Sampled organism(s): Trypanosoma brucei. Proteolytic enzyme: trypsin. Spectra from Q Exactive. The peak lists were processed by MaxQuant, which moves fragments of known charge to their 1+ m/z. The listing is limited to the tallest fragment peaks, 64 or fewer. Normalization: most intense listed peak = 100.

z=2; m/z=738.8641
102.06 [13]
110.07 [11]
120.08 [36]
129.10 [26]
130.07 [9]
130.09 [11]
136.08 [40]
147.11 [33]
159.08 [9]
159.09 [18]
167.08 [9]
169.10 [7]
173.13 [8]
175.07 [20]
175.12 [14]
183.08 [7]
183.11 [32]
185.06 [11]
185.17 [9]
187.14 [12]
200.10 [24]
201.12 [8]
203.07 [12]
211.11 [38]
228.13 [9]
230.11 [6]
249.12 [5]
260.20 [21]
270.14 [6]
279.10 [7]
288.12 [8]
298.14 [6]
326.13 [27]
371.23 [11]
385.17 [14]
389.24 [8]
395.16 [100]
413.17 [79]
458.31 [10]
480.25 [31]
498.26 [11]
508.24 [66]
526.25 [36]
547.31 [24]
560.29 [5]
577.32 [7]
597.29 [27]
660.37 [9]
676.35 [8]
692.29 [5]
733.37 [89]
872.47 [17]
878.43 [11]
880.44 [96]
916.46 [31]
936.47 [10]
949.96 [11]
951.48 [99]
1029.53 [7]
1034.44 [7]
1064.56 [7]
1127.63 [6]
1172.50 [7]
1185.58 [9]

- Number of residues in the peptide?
  It has 14 residues.

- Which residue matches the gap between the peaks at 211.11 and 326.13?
  Peak-to-peak difference 115.02; matches aspartate (D), residue mass 115.03.

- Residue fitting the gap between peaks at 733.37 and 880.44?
  A difference of 147.07 is observed; it matches phenylalanine (F), residue mass 147.07.

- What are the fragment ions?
  - y1 +K, 147.11
- y2 +L, 260.20
- y3 +E, 389.24
- y5 +SA, 547.31
- y6 +E, 676.35
- y7 +G, 733.37
- y8 +F, 880.44
- y9 +A, 951.48
- y10 +L, 1064.56
- b2 +[Gln->pyro-Glu]-QV, 211.11
- b3 +D, 326.13
- b4 +S, 413.17
- b5 +L, 526.25
- b6 +A, 597.29
- y1-H2O, 129.10
- y1-NH3, 130.09
- y3-H2O, 371.23
- b4-H2O, 395.16
- b5-H2O, 508.24
- a2, 183.11
- a3, 298.14
- a4, 385.17
- a5, 498.26
- internal SA, 159.08
- internal SL-CO, 173.13
- internal DS-CO, 175.07
- internal DS-H2O, 185.06
- internal SL, 201.12
- internal DS, 203.07
- internal ESA, 288.12
- immonium E, 102.06
- immonium F, 120.08

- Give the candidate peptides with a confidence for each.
  [Gln->pyro-Glu]-QVDSLAFGESAELK (0.99)

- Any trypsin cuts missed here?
  No missed cleavages.

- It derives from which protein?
  Translocon-associated protein subunit beta (Tb06.26G9.690, Q587B6), residues 77 to 90.

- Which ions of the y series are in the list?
  y1, y2, y3, y5, y6, y7, y8, y9 and y10.